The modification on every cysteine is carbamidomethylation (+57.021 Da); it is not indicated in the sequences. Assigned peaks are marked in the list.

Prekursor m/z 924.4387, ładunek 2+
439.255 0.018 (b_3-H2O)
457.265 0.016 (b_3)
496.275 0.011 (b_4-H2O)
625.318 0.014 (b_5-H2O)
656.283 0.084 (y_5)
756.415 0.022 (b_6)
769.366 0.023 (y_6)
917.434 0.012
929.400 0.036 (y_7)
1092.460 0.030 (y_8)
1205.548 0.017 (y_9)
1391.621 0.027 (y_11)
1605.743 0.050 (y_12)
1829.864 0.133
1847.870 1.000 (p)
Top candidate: ELK(hib)GELYCLPCHDK [good]
Calculated mass: 1846.8594 Da
Precursor mass error: +1.9 ppm
Intensity explained: 90%
Bond coverage: 7 of 13
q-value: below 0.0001
Measured neutral mass: 1846.863 Da
Order taken from the database: E1-L2, G4-E5, P10-K14

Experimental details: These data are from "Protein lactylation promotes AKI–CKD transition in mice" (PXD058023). The sample material stems from Mus musculus. The sample: material: kidney. The digest was prepared with trypsin. Measurements were performed with timsTOF Pro as the instrument. Note that fragments of known charge are reported as if singly charged.